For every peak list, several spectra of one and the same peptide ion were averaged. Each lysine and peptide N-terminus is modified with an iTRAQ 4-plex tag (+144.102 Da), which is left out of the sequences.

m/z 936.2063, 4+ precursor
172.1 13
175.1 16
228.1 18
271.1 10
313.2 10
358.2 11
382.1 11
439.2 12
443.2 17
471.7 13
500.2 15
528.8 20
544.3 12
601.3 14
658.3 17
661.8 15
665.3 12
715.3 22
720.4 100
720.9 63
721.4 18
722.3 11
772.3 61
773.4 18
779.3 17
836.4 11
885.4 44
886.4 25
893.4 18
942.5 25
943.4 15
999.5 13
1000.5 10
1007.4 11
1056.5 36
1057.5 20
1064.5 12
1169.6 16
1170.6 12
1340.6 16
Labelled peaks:
b2 +RG	358.2
b7	1169.6
y7-H2O	720.4
b16-H3PO4^2+	999.5
b26-H3PO4^2+	1340.6
b7 isotope	1170.6
Matches:
1) RGARKRRSSRRS(ph)AGGSAGPGGATGGGIGGGDEPGS(ph)P, 5%
2) RGARKRRSSRRSAGGS(ph)AGPGGATGGGIGGGDEPGS(ph)P, 5%
3) RGARKRRSS(ph)RRSAGGSAGPGGATGGGIGGGDEPGS(ph)P, 5%
4) RGARKRRS(ph)SRRSAGGSAGPGGATGGGIGGGDEPGS(ph)P, 5%
5) anything else, 80%

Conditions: Sampled organism(s): Mus musculus. Precursors were fragmented using HCD. Fragment tolerance: 0.5 m/z.